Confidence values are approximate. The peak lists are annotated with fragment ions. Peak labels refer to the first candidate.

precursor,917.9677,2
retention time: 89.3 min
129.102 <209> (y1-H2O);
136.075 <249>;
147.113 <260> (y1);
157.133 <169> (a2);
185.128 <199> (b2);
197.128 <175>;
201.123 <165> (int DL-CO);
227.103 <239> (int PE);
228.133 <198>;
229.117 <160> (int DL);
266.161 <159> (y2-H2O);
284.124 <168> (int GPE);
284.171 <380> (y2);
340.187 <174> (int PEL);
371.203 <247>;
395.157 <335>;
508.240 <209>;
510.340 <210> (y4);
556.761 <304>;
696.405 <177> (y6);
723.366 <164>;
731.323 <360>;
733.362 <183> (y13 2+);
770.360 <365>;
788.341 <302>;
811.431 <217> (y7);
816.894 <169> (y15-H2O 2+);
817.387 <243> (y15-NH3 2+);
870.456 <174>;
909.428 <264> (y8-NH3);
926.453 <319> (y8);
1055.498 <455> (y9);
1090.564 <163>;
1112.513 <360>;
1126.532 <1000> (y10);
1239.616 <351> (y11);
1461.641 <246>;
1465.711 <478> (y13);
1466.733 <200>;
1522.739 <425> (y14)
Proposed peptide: LAQGPELAEDDADLLHK [90%]
Precursor error: +5.4 ppm; Bond coverage: 12 of 16; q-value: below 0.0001; Protein match: Actin-binding protein WASF1 (Wasf1, Q8R5H6); Position in protein: 207-223; Taxon: Mus musculus; Observed mass: 1833.921 Da; Residues whose order the peaks leave open: L1-A2, P5-E6, A12-D13

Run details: Sample source (organism): Mus musculus. Sample conditions: genotype: wild type. The proteins were cleaved with trypsin. Mass spectrometer Q Exactive Plus, fragmentation HCD.